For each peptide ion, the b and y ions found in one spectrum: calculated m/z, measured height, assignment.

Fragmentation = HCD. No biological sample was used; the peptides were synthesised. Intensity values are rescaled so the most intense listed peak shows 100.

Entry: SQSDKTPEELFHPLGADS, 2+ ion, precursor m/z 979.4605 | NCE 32
216.098 13 b2
349.135 6 y4
418.157 14 b4
546.252 18 b5
558.264 8 b10++
559.272 100 y6
647.299 67 b6
696.331 23 y7
700.328 19 b12++
748.854 7 b13++
805.396 10 b14++
833.907 6 b15++
843.400 9 y8
869.426 9 b16++
926.939 15 b17++
956.484 11 y9
1085.526 9 y10
1115.521 8 b10
1262.590 19 b11
1311.622 80 y12
1399.649 41 b12
1412.669 26 y13

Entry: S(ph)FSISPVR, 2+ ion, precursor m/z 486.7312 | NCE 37
175.119 21 y1
274.187 2 y2
315.074 6 b2
371.240 25 y3
402.106 1 b3
458.272 100 y4
571.356 28 y5
658.388 29 y6
805.457 2 y7

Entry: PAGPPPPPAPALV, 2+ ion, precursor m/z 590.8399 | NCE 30
118.086 7 y1
169.097 32 b2
226.119 4 b3
231.170 26 y2
323.171 6 b4
399.260 35 y4
420.224 20 b5
517.277 14 b6
567.350 3 y6
614.330 10 b7
664.403 10 y7
761.456 8 y8
782.420 100 b9
858.508 3 y9
950.509 71 b11
1063.594 10 b12

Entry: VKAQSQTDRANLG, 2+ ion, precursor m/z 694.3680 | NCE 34
189.123 3 y2
228.171 23 b2
299.208 13 b3
427.266 2 b4
530.305 16 y5
543.289 2 b10++
600.310 15 b11++
644.834 34 y12++
645.331 24 y6
656.852 7 b12++
746.379 16 y7
858.432 4 b8
874.438 14 y8
961.470 53 y9
1085.570 3 b10
1089.528 33 y10
1160.565 100 y11
1199.613 1 b11
1288.660 2 y12

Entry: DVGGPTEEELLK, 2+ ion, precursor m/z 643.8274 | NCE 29
147.113 12 y1
215.103 44 b2
260.197 8 y2
272.124 14 b3
329.146 16 b4
373.281 6 y3
479.758 80 y8++
502.324 6 y4
508.269 11 y9++
536.780 11 y10++
586.314 2 y11++
631.366 14 y5
760.409 16 y6
861.456 16 y7
958.509 39 y8
1015.531 19 y9
1072.552 100 y10

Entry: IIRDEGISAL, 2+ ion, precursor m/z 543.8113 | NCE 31
132.102 71 y1
203.139 42 y2
227.175 11 b2
290.171 15 y3
442.745 16 b8++
498.303 8 b4
627.346 14 b5
684.367 68 b6
797.452 100 b7
860.447 13 y8
884.484 95 b8
955.521 80 b9

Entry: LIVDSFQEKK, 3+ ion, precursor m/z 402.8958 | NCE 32
147.113 19 y1
227.175 23 b2
275.208 41 y2
340.192 7 y5++
383.708 27 y6++
404.250 18 y3
441.222 25 y7++
490.756 18 y8++
532.309 21 y4
547.298 2 y9++
679.377 20 y5
766.409 64 y6
881.436 100 y7
980.505 11 y8

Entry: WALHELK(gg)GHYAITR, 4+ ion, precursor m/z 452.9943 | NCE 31
175.119 14 y1
258.124 3 b2
276.167 14 y2
312.179 5 y5++
319.158 3 b5++
380.709 9 y6++
389.251 34 y3
409.219 21 y7++
460.288 59 y4
480.257 100 y11+++
508.267 2 b4
517.951 24 y12+++
530.288 38 y8++
541.630 69 y13+++
545.619 20 b13+++
586.830 27 y9++
623.351 53 y5
651.352 31 y10++
710.860 3 b11++
719.881 26 y11++
750.393 3 b6
760.410 6 y6
817.432 18 y7
1059.569 2 y8
1172.653 2 y9

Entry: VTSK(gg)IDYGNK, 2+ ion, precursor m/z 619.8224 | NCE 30
147.113 12 y1
201.123 39 b2
261.156 8 y2
318.177 23 y3
476.248 16 y7++
481.241 57 y4
519.764 64 y8++
530.293 9 b4
546.770 2 b9++
570.288 65 y9++
596.267 48 y5
643.377 9 b5
709.352 78 y6
758.404 9 b6
921.468 4 b7
951.489 24 y7
978.489 2 b8
1038.521 100 y8
1139.569 26 y9

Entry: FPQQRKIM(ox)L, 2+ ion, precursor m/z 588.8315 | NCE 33
132.102 2 y1
245.128 8 b2
279.137 15 y2
373.187 3 b3
392.221 4 y3
393.224 7 b6++
449.767 26 b7++
466.771 7 y7++
501.246 1 b4
515.297 100 y8++
520.316 2 y4
523.284 10 b8++
657.347 3 b5
676.417 5 y5
785.442 13 b6
804.476 14 y6
898.526 15 b7
932.535 26 y7
1029.587 9 y8

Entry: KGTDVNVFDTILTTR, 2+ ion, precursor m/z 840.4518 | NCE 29
175.119 11 y1
186.124 9 b2
276.167 7 y2
287.171 12 b3
377.214 14 y3
402.198 37 b4
490.298 16 y4
501.267 31 b5
603.382 8 y5
615.310 14 b6
704.430 55 y6
714.378 23 b7
776.404 2 y14++
819.457 32 y7
861.446 9 b8
966.525 100 y8
976.473 28 b9
1065.594 40 y9
1077.521 3 b10
1179.637 79 y10
1190.605 9 b11
1278.705 41 y11
1303.689 6 b12
1393.732 17 y12
1404.737 2 b13
1494.780 10 y13
1505.785 2 b14
1551.801 29 y14

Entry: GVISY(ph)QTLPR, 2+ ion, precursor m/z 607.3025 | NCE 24
157.097 13 b2
175.119 3 y1
270.181 22 b3
272.172 65 y2
357.213 9 b4
385.256 13 y3
472.716 14 y7++
486.303 9 y4
529.258 100 y8++
578.792 1 y9++
600.243 2 b5
614.362 16 y5
728.302 2 b6
829.349 4 b7
857.392 27 y6
942.433 9 b8
944.424 90 y7
1057.508 17 y8

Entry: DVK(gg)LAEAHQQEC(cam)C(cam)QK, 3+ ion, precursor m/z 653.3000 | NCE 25
147.113 2 y1
215.103 7 b2
435.202 1 y3
457.241 24 b3
490.700 2 y7++
553.783 1 b9++
559.229 4 y8++
570.325 7 b4
594.748 15 y9++
595.233 8 y4
641.362 2 b5
659.269 12 y10++
694.788 60 y11++
724.275 2 y5
751.330 100 y12++
770.404 1 b6
852.334 4 y6
872.399 67 y13++
978.500 1 b8
980.392 4 y7
1117.451 2 y8

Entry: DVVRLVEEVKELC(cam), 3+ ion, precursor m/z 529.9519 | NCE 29
179.048 39 y1
215.103 26 b2
235.640 4 b4++
292.133 9 y2
292.182 7 b5++
324.673 2 y5++
341.716 2 b6++
406.237 2 b7++
421.175 2 y3
470.272 11 b4
470.759 2 b8++
549.270 20 y4
583.356 26 b5
637.842 11 y10++
648.339 15 y5
648.862 9 b11++
682.425 19 b6
687.376 100 y11++
705.404 8 b12++
736.911 1 y12++
777.381 12 y6
811.467 10 b7
906.424 12 y7
940.510 8 b8
1039.578 4 b9